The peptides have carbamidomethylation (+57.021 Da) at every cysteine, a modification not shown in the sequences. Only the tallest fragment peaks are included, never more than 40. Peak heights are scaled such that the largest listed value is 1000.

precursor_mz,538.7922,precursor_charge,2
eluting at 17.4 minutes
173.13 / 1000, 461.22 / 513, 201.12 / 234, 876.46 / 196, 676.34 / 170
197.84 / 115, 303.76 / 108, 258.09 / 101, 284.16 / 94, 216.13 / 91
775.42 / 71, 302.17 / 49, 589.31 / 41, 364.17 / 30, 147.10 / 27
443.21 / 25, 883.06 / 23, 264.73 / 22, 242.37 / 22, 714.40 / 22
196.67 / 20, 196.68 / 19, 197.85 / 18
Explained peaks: {"a2": 173.13, "y4": 461.22, "b2": 201.12, "y8": 876.46, "y6": 676.34, "internal PC": 258.09, "b3-H2O": 284.16, "internal SK": 216.13, "y7": 775.42, "b3": 302.17, "y5": 589.31, "y3": 364.17, "y4-H2O": 443.21}
ID: TVTVSKPCGK
Estimated confidence: 0.99
Modifications: only the fixed ones; Mass error: +0.2 ppm; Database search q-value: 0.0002; From protein: Pleiotrophin (PTN, A0A3Q2H233); Taxon: Equus caballus; Observed mass: 1075.570 Da; Order taken from the database: T1-V2, C8-K10

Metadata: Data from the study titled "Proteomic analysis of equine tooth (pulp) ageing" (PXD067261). Taxonomy: Equus caballus. Enzyme: trypsin. Spectrometer: Q Exactive HF.